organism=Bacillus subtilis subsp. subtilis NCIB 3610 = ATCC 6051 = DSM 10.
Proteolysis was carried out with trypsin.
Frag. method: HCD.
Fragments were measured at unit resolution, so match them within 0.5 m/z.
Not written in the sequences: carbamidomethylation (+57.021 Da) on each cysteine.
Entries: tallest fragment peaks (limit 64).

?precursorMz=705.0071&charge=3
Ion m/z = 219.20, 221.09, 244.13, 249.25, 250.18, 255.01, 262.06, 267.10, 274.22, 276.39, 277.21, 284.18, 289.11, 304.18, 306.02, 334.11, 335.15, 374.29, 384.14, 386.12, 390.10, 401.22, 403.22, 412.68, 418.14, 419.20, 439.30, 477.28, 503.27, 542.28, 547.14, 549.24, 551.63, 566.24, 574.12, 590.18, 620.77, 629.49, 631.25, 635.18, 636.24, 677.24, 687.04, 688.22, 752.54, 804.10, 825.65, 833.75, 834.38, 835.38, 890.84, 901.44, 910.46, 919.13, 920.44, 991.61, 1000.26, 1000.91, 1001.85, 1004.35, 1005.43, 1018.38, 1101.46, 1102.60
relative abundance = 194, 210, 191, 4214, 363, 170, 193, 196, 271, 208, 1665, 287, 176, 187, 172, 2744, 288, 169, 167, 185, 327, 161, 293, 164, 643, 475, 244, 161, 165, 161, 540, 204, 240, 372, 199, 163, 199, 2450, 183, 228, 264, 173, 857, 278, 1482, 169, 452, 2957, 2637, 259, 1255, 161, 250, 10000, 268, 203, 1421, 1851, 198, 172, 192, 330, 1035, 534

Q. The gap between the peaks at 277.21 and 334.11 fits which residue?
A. The distance between the peaks is 56.90, which fits the residue mass of glycine (G), 57.02.

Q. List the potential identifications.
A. IYGIYMDRPLSQEENER
Posterior probability: 99%

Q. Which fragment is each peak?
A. a2 (249.25), y4++ (274.22), b2 (277.21), b3 (334.11), y3 (418.14), y4 (547.14), y10++ (629.49), y11++ (687.04), y12++ (752.54), y13++ (833.75), y14++ (890.84), y15++ (919.13), y16++ (1000.91), y9 (1101.46), y9 isotope (1102.60)